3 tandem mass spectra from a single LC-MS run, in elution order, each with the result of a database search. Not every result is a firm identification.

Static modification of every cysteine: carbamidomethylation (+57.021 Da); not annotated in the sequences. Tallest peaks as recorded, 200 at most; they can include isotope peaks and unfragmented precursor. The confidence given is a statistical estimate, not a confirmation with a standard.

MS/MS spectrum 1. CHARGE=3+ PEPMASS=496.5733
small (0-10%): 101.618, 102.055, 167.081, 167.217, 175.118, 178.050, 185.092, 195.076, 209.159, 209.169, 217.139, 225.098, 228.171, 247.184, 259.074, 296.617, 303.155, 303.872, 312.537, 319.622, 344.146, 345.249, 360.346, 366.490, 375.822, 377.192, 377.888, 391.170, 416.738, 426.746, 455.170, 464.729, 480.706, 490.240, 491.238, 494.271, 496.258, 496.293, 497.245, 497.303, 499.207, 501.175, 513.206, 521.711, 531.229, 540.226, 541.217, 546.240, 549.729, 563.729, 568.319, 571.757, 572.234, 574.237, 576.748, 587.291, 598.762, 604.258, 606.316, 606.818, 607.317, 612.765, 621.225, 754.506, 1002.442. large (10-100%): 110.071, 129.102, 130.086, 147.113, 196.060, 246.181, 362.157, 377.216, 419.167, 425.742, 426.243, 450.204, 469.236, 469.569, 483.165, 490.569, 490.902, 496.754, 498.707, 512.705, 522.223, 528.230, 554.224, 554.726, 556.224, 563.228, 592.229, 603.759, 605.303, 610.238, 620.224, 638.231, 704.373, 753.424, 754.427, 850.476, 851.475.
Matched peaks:
m/z 147.113: y1 +K
m/z 246.181: y2 +V
m/z 345.249: y3 +V
m/z 753.424: y7
m/z 377.216: y7 2+
m/z 850.476: y8 +P
m/z 425.742: y8 2+
m/z 494.271: y9 2+ +H
m/z 606.316: y11 2+ +SH
m/z 501.175: b4
m/z 638.231: b5 +H
m/z 319.622: b5 2+
m/z 521.711: b9 2+
m/z 572.234: b10 2+ +T
m/z 129.102: y1-H2O
m/z 130.086: y1-NH3
m/z 228.171: y2-H2O
m/z 416.738: y8-H2O 2+
m/z 259.074: b2-H2O
m/z 483.165: b4-H2O
m/z 574.237: b5-CH4SO
m/z 620.224: b5-H2O
m/z 512.705: b9-H2O 2+
m/z 563.228: b10-H2O 2+
m/z 612.765: b11-H2O 2+
m/z 102.055: a1
m/z 610.238: a5
m/z 490.569: precursor-H2O 3+
m/z 225.098: internal SH
m/z 344.146: internal SHH-H2O
m/z 362.157: internal SHH
m/z 605.303: internal PP[Oxidation]GHTV
m/z 607.317: internal P[Oxidation]GHTVV
m/z 110.071: imm. H
m/z 247.184: y2 isotope
m/z 426.243: y8 2+ isotope
m/z 426.746: y8 2+ 2nd isotope
m/z 490.902: precursor-H2O 3+ isotope
m/z 491.238: precursor-H2O 3+ 2nd isotope
m/z 513.206: b9-H2O 2+ isotope
m/z 563.729: b10-H2O 2+ isotope
m/z 606.818: y11 2+ isotope
m/z 621.225: b5-H2O isotope
m/z 754.427: y7 isotope
m/z 851.475: y8 isotope
First choice: EM[Oxidation]SHHPP[Oxidation]GHTVVK
Estimated confidence: 70%

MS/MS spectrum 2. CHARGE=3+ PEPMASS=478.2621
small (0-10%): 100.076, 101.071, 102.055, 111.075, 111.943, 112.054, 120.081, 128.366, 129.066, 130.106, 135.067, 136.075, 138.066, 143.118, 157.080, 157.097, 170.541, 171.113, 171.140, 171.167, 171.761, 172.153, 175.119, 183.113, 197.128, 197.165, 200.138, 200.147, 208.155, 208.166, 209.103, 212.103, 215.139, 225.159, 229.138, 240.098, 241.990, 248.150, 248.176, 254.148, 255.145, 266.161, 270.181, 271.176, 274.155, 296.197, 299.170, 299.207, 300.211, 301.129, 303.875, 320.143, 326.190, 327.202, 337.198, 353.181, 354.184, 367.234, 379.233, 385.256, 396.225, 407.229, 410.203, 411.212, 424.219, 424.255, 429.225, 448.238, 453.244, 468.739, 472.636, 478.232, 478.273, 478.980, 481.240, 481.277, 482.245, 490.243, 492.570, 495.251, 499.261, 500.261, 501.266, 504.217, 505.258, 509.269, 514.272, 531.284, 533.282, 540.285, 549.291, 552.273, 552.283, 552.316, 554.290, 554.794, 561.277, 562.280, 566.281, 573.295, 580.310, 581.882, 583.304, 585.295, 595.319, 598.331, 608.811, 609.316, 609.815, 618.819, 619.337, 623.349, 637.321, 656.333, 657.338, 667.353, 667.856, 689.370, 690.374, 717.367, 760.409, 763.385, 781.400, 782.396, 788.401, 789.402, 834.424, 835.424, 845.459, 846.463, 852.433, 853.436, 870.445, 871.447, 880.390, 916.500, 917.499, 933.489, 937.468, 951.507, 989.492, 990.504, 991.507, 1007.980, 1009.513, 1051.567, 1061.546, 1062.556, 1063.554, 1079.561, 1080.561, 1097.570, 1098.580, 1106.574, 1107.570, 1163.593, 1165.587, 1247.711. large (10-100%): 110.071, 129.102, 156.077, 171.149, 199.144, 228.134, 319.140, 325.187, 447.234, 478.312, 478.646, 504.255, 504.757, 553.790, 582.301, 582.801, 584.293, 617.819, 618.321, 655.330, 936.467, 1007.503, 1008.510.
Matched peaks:
m/z 156.077: y1 +H
m/z 319.140: y2 +Y
m/z 447.234: y3 +K
m/z 584.293: y4 +H
m/z 655.330: y5 +A
m/z 936.467: y8 +N[Ammonia-loss]AL
m/z 468.739: y8 2+
m/z 1007.503: y9 +A
m/z 504.255: y9 2+
m/z 1106.574: y10 +V
m/z 553.790: y10 2+
m/z 1163.593: y11 +G
m/z 582.301: y11 2+
m/z 617.819: y12 2+ +A
m/z 667.353: y13 2+ +V
m/z 199.144: b2 +VV
m/z 270.181: b3 +A
m/z 327.202: b4 +G
m/z 138.066: y1-H2O
m/z 301.129: y2-H2O
m/z 429.225: y3-H2O
m/z 566.281: y4-H2O
m/z 171.149: a2
m/z 299.207: a4
m/z 101.071: internal AG-CO
m/z 129.066: internal AG
m/z 129.102: internal GV-CO
m/z 143.118: internal VA-CO
m/z 157.097: internal GV
m/z 171.113: internal VA
m/z 209.103: internal AH
m/z 228.134: internal VAG
m/z 240.098: internal AN[Ammonia-loss]A
m/z 266.161: internal HK
m/z 299.170: internal AGVA
m/z 337.198: internal AHK
m/z 353.181: internal AN[Ammonia-loss]AL
m/z 500.261: internal AHKY
m/z 110.071: imm. H
m/z 136.075: imm. Y
m/z 111.075: imm. H isotope
m/z 130.106: internal GV-CO isotope
m/z 157.080: y1 isotope
m/z 172.153: a2 isotope
m/z 200.147: b2 isotope
m/z 229.138: internal VAG isotope
m/z 300.211: a4 isotope
m/z 320.143: y2 isotope
m/z 354.184: internal AN[Ammonia-loss]AL isotope
m/z 448.238: y3 isotope
m/z 501.266: internal AHKY isotope
m/z 504.757: y9 2+ isotope
m/z 505.258: y9 2+ 2nd isotope
m/z 554.290: y10 2+ isotope
m/z 554.794: y10 2+ 2nd isotope
m/z 582.801: y11 2+ isotope
m/z 583.304: y11 2+ 2nd isotope
m/z 585.295: y4 isotope
m/z 618.321: y12 2+ isotope
m/z 618.819: y12 2+ 2nd isotope
m/z 656.333: y5 isotope
m/z 657.338: y5 2nd isotope
m/z 937.468: y8 isotope
m/z 1008.510: y9 isotope
m/z 1009.513: y9 2nd isotope
m/z 1107.570: y10 isotope
First choice: VVAGVAN[Ammonia-loss]ALAHKYH
Estimated confidence: 70%

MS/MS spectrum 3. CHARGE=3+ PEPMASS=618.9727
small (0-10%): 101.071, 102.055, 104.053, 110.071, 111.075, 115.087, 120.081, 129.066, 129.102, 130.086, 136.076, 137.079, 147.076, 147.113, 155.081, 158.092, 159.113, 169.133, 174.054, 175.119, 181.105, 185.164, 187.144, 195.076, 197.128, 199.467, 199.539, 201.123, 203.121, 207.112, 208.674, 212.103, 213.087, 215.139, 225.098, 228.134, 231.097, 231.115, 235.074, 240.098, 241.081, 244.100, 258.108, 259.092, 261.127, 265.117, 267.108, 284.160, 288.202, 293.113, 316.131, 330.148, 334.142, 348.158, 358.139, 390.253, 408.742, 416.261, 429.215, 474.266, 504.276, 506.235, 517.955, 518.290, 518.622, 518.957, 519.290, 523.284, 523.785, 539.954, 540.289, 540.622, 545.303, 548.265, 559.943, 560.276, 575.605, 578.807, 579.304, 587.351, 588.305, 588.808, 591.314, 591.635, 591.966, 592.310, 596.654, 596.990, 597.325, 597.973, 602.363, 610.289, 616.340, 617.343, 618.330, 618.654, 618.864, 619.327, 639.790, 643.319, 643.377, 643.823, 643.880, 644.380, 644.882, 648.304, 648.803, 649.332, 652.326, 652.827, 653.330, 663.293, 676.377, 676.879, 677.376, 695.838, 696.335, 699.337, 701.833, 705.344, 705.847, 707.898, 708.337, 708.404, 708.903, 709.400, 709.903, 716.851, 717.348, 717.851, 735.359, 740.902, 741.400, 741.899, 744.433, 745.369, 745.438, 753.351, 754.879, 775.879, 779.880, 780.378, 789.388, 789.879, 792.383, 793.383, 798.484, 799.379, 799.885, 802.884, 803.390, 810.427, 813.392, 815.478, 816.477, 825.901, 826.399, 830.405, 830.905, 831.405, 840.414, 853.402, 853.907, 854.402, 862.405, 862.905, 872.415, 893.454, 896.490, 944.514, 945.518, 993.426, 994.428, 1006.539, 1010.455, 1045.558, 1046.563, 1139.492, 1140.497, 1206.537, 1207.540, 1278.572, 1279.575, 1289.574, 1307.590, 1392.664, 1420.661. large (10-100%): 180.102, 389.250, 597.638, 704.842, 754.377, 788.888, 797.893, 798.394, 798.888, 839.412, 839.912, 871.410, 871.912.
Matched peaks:
m/z 175.119: y1 +R
m/z 288.202: y2 +L
m/z 389.250: y3 +T
m/z 504.276: y4 +D
m/z 591.314: y5 +S
m/z 735.359: y7 +SG
m/z 792.383: y8 +G
m/z 1010.455: y9 +W[Dioxidation]
m/z 1139.492: y10 +E
m/z 648.304: y11 2+ +R
m/z 704.842: y12 2+ +I
m/z 754.377: y13 2+ +V
m/z 797.893: y14 2+ +S
m/z 871.410: y15 2+ +M[Oxidation]
m/z 261.127: b2 +IM[Oxidation]
m/z 348.158: b3 +S
m/z 158.092: y1-NH3
m/z 717.348: y7-H2O
m/z 993.426: y9-NH3
m/z 1278.572: y11-NH3
m/z 639.790: y11-NH3 2+
m/z 695.838: y12-H2O 2+
m/z 696.335: y12-NH3 2+
m/z 745.369: y13-H2O 2+
m/z 788.888: y14-H2O 2+
m/z 839.412: y15-CH4SO 2+
m/z 862.405: y15-H2O 2+
m/z 197.128: b2-CH4SO
m/z 284.160: b3-CH4SO
m/z 330.148: b3-H2O
m/z 429.215: b4-H2O
m/z 597.638: precursor-CH4SO 3+
m/z 187.144: internal TL-CO
m/z 215.139: internal TL
m/z 235.074: internal M[Oxidation]S
m/z 316.131: internal M[Oxidation]SV-H2O
m/z 334.142: internal M[Oxidation]SV
m/z 102.055: imm. E
m/z 104.053: imm. M
m/z 390.253: y3 isotope
m/z 597.973: precursor-CH4SO 3+ isotope
m/z 648.803: y11 2+ isotope
m/z 705.344: y12 2+ isotope
m/z 705.847: y12 2+ 2nd isotope
m/z 754.879: y13 2+ isotope
m/z 789.388: y14-H2O 2+ isotope
m/z 793.383: y8 isotope
m/z 798.394: y14 2+ isotope
m/z 839.912: y15-CH4SO 2+ isotope
m/z 840.414: y15-CH4SO 2+ 2nd isotope
m/z 862.905: y15-H2O 2+ isotope
m/z 871.912: y15 2+ isotope
m/z 872.415: y15 2+ 2nd isotope
m/z 994.428: y9-NH3 isotope
m/z 1140.497: y10 isotope
m/z 1279.575: y11-NH3 isotope
First choice: IM[Oxidation]SVIREW[Dioxidation]GSGSDTLR
Estimated confidence: 90%
Modified residues: oxidation on M2 and dioxidation on W8
Theoretical neutral mass: 1853.8942 Da
Precursor error: +1.1 ppm
From protein: Sarcoplasmic/endoplasmic reticulum calcium ATPase 2 (ATP2A2, P16615)
Stretches of unproven order: S10-G11

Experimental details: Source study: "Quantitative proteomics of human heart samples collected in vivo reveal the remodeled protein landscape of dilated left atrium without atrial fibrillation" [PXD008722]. Sample species: Homo sapiens. Sample conditions: material: right atrium biopsy; clinical group: mitral valve regurgitation; fraction: 5. Protein digestion was performed with trypsin. Spectra from Q Exactive, fragmentation method HCD.